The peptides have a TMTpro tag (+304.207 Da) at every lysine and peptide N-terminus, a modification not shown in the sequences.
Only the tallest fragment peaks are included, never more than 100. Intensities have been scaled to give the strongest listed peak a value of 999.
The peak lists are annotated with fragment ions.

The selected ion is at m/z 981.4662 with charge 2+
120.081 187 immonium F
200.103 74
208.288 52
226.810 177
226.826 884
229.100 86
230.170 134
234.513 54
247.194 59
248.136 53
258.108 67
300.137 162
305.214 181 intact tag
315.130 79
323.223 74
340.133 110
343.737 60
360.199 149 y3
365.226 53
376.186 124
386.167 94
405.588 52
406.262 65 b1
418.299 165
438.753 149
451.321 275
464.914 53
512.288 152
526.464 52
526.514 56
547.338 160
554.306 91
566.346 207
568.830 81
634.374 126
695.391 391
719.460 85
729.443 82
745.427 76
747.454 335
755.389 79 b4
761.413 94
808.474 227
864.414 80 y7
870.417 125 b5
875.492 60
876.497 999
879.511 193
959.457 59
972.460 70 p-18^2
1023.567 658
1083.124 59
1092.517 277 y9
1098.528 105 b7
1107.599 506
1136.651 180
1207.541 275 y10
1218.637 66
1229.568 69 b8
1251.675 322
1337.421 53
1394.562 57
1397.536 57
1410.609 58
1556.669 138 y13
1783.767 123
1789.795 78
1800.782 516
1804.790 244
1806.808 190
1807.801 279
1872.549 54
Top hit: TFSDDVEMMLEANR 0.90
Chemical formula: C76[13C]7H133N19[15N]2O29S2
Calculated mass: 1960.9195 Da
Precursor mass error: -0.8 ppm
Explained intensity: 15%
Bonds covered: 6 of 13
Stretches of unproven order: F2-D4, V6-E7, M9-E11, A12-R14

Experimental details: Enzyme: trypsin. The peptides were measured on Orbitrap Fusion Lumos.